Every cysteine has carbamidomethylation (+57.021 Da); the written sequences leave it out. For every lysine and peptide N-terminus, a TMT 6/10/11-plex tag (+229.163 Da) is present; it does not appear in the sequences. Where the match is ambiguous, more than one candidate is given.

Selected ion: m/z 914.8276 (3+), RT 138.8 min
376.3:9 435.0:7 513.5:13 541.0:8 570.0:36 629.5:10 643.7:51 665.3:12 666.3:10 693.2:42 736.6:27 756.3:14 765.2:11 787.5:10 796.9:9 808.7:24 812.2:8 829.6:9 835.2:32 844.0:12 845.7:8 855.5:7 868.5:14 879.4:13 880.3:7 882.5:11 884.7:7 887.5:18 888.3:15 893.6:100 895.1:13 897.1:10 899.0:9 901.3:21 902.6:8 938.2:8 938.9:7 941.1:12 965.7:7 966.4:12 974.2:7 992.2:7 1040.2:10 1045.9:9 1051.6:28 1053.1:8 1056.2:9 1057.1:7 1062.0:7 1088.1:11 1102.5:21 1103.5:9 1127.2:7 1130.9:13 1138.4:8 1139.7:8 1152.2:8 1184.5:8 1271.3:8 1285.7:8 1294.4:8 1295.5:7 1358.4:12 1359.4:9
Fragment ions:
376.3 y1
513.5 b5++
570.0 b6++
643.7 b7++
665.3 y3
693.2 b8++
736.6 b9++
765.2 b10++
808.7 b11++
812.2 y4
829.6 b3
835.2 b12-H2O++
844.0 b12++
901.3 b13++
966.4 b14++
1056.2 y6
1057.1 y6 isotope
1127.2 y7
1184.5 b17++
1271.3 y9
1285.7 b7
1358.4 y10
1359.4 y10 isotope
Suggested sequence: LKEPVLFVSGSADEM(ox)CEK (99%)
Modified residues: oxidation on M15; Theoretical neutral mass: 2741.4588 Da; Precursor mass error: +0.8 ppm; Intensity explained: 43%; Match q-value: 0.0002; Protein: Testis-expressed protein 30 (TEX30, Q5JUR7)

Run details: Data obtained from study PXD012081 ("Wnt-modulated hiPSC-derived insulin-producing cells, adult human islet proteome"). Biological source: Homo sapiens. Sample conditions: run type: fraction series; material: hiPSC-derived pancreatic endocrine cells and adult pancreatic islets (mixed in TMT pool); extract: basic pH reversed-phase peptide fraction. Protein cleavage by trypsin. MS2 spectra: CID, acquired on Orbitrap Fusion. Low-resolution MS/MS; allow 0.5 m/z on fragment masses.